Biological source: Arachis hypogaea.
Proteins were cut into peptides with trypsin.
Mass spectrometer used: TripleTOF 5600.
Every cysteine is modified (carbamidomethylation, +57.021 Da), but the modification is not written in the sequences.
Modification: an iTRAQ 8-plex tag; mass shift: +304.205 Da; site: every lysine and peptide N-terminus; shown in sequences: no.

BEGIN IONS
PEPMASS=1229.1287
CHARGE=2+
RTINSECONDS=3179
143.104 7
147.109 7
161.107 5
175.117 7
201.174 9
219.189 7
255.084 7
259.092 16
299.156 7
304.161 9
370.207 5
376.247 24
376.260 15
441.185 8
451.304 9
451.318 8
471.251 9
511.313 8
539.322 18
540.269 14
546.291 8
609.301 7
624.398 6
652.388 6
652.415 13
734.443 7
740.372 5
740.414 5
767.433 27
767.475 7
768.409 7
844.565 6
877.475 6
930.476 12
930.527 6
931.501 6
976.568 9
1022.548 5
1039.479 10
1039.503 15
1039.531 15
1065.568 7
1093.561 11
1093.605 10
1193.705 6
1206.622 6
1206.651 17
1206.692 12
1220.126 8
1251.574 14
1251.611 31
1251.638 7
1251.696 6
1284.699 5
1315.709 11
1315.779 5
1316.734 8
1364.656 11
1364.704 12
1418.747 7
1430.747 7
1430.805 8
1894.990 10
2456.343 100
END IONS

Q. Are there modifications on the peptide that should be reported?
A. Negative.

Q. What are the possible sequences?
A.
1. AYLDYYLPDYSGWLEER: 99%

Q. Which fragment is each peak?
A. 175.117 -> y1 | 304.161 -> y2 | 546.291 -> y4 | 1039.479 -> y8 | 1251.574 -> y10 | 1364.656 -> y11 | 376.247 -> b1 | 539.322 -> b2 | 652.388 -> b3 | 767.433 -> b4 | 930.476 -> b5 | 1093.561 -> b6 | 1206.622 -> b7 | 511.313 -> a2 | 624.398 -> a3

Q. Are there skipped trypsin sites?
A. No, none.

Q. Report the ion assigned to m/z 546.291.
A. You are looking at y4 at m/z 546.291, which corresponds to the last 4 residues (LEER), charge 1+.

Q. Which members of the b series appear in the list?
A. b1, b2, b3, b4, b5, b6 and b7.

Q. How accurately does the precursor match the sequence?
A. Using the theoretical m/z of 1229.0994, one obtains an error of +23.8 ppm.